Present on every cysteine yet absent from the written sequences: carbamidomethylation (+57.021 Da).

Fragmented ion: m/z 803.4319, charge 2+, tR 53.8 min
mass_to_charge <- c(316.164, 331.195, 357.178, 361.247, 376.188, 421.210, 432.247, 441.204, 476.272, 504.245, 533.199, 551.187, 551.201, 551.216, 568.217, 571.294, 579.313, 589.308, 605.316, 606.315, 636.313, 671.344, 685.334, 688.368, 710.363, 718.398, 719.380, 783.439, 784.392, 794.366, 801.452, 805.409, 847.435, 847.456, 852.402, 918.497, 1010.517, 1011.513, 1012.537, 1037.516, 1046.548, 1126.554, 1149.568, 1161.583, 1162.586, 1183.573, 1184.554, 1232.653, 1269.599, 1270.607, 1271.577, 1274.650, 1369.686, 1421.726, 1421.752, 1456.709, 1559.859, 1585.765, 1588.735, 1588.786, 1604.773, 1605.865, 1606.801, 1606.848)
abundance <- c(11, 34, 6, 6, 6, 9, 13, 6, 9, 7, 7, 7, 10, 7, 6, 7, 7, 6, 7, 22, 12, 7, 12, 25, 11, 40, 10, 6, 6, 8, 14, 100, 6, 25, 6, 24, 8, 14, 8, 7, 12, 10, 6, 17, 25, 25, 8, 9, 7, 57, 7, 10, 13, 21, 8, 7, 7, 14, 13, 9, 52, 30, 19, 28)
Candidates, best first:
- IAFIDQLPQ[Deamidated]FTPSK | very likely
Molecular formula: C76H116N16O22
Error: +2.6 ppm
Bond coverage: 9 of 13
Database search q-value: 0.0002
Protein: SH3 domain-containing protein (D1632_07720, A0A3M7LBS1)
Location: 107-120
Taxon: Chryseobacterium nematophagum
Order not shown by the fragments: I1-A2, P8-Q9, P12-K14
Peak annotations: 805.41 y7, 331.20 y3, 688.37 b6, 1162.59 y10 isotope, 918.50 y8, 1421.73 y12, 1161.58 y10, 801.45 b7, 432.25 y4, 1046.55 y9, 1274.65 y11, 1010.52 b9-NH3, 504.25 int. FIDQ, 579.31 y5, 671.34 b6-NH3, 376.19 int. FID, 783.44 b7-H2O, 357.18 int. IDQ

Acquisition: The sample material stems from Chryseobacterium nematophagum. Recorded for this sample: material: culture supernatant (secreted proteins); time: overnight culture; extract: TCA precipitation. The protein sample was treated with trypsin for digestion. The mass spectrometer was timsTOF HT.